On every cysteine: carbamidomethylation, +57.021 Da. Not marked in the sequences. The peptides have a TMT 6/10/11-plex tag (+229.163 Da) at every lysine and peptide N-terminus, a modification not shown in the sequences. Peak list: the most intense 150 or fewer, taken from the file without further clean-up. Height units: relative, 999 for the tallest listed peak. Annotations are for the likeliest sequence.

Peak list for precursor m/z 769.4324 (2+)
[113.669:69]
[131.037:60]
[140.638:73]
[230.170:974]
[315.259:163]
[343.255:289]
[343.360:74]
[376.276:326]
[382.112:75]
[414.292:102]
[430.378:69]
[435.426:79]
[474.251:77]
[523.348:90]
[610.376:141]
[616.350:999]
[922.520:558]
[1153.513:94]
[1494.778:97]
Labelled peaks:
y1: 376.276
y2: 523.348
y3: 610.376
y6: 922.520
b1: 343.255
b2: 414.292
b4: 616.350
a1: 315.259
tag ion: 230.170
Leading candidate: LASDPSQSFK
Confidence in the match: 99%
Mods: only the fixed ones; Elemental formula: C63[13C]8H114N14[15N]2O21; Theoretical neutral mass: 1536.8554 Da; Error: -3.3 ppm; Matched intensity: 83%; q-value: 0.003; Taxon: Homo sapiens

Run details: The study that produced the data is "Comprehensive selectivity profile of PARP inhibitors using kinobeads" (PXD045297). Taxonomy: Homo sapiens. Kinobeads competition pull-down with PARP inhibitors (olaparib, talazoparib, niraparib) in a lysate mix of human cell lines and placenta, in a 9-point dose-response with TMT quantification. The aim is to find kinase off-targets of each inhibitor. Protease: trypsin.